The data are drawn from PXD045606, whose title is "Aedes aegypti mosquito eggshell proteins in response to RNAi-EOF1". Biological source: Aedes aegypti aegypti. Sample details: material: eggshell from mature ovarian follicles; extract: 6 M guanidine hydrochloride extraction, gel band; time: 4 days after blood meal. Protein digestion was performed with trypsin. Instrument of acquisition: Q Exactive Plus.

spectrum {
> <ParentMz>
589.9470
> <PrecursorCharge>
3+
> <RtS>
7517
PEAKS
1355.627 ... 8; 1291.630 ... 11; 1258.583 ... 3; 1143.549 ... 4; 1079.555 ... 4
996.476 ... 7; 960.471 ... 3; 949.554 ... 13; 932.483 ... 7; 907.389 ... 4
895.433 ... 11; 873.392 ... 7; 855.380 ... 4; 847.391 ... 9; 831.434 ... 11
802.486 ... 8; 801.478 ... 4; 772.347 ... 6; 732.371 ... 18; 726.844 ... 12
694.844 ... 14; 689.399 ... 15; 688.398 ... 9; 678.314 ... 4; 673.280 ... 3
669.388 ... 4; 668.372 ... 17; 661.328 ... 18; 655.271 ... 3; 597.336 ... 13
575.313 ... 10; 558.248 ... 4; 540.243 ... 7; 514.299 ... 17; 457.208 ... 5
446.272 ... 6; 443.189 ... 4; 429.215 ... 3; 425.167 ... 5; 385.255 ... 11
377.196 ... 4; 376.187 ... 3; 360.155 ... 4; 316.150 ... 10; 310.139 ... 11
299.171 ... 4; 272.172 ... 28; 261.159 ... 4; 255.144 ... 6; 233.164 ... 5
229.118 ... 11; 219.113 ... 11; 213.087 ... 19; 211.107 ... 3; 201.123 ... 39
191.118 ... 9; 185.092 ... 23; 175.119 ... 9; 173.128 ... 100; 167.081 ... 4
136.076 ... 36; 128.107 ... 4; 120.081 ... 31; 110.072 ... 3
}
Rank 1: SIDPPDFTYAM(ox)EIPR - 99%
Precursor error: +0.4 ppm
Bonds covered: 13 of 14
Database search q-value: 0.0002
Order not shown by the fragments: S1-I2
Annotated peaks:
immonium F	120.081
immonium Y	136.076
a2	173.128
y1	175.119
int(DP-CO)	185.092
b2	201.123
int(DP)	213.087
y2-NH3	255.144
y2	272.172
int(DPP)	310.139
b3	316.150
int(PDF)	360.155
y3	385.255
int(DPPD)	425.167
int(PPDF)	457.208
y4	514.299
y5-CH4SO	597.336
y5	661.328
y6-CH4SO	668.372
y11^2+	678.314
y12-CH4SO^2+	694.844
y12^2+	726.844
y6	732.371
b7	772.347
y7-CH4SO	831.434
b8-H2O	855.380
b8	873.392
y7	895.433
y8-CH4SO	932.483
y8	996.476
y9-CH4SO	1079.555
y9	1143.549
y10	1258.583
y11-CH4SO	1291.630
y11	1355.627
Looks chimeric with: EVFLIEGITR/2 at m/z 588.83, with b2 229.118, b3 376.187, y4 446.272, y5 575.313, y6 688.398, y7 801.478